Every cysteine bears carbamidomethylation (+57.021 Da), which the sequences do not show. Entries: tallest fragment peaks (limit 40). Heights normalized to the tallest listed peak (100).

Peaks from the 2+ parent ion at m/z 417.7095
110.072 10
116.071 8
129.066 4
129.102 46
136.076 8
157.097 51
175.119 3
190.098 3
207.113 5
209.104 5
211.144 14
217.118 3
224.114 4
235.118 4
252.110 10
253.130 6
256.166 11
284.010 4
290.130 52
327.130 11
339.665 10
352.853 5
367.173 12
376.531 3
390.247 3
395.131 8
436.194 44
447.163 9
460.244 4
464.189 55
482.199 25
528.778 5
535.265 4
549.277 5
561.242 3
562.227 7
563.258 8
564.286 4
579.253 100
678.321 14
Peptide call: GVVPDNHP (99%)
Mods: none
Chemical formula: C36H55N11O12
Calculated mass: 833.4032 Da
Matched intensity: 75%
Backbone bonds with an ion: 6 of 7
Protein: 2-hydroxyacyl-CoA lyase 1 (HACL1, Q9UJ83)
Position in protein: 252-259
Taxon: Homo sapiens
Measured neutral mass: 833.404 Da
Ion assignments:
110.072 → imm(H)
116.071 → y1
129.102 → a2
157.097 → b2
224.114 → internal-NH-CO
235.118 → y2-H2O
252.110 → internal-NH
253.130 → y2
256.166 → b3
290.130 → y5++
327.130 → internal-PDN
339.665 → y6++
367.173 → y3
464.189 → y4-H2O
482.199 → y4
561.242 → y5-H2O
562.227 → y5-NH3
579.253 → y5
678.321 → y6

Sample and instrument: The sample was sourced from Homo sapiens. Ion dissociation was performed by HCD.